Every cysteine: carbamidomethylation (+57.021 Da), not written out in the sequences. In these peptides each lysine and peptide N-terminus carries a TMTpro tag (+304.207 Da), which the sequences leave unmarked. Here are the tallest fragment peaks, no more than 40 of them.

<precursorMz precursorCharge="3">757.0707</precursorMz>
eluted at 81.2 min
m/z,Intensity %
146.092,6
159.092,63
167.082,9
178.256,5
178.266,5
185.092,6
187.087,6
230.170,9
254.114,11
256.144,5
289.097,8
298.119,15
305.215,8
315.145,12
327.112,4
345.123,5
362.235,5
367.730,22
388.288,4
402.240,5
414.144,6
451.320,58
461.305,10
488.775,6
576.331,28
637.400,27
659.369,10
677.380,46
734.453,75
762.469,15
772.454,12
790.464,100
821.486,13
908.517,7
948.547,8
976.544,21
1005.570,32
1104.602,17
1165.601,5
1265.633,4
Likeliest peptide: GVDTLWQCPSSPWK
ID confidence: 99%
Modified residues: only the fixed ones
Chemical formula: C91[13C]14H159N21[15N]4O28S
Bond coverage: 13 of 13
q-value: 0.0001
Protein's organism: Mus musculus
Neutral mass: 2268.190 Da
Assignments: 159.092 -> imm W | 167.082 -> internal PS-H2O | 185.092 -> internal PS | 289.097 -> internal QC | 305.215 -> whole tag | 315.145 -> internal WQ | 327.112 -> internal CPS-H2O | 345.123 -> internal CPS | 362.235 -> b1 | 367.730 -> y3++ | 402.240 -> y4-H2O++ | 451.320 -> y1 | 461.305 -> b2 | 576.331 -> b3 | 637.400 -> y2 | 659.369 -> b4-H2O | 677.380 -> b4 | 734.453 -> y3 | 762.469 -> a5 | 772.454 -> b5-H2O | 790.464 -> b5 | 821.486 -> y4 | 908.517 -> y5 | 948.547 -> a6 | 976.544 -> b6 | 1005.570 -> y6 | 1104.602 -> b7 | 1165.601 -> y7

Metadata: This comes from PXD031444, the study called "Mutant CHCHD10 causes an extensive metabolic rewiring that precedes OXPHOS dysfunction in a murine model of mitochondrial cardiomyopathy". Sample origin: Mus musculus. Conditions of this sample: material: heart. Protease for the digest: trypsin. Fragmentation was carried out by HCD, with Orbitrap Fusion Lumos as the instrument.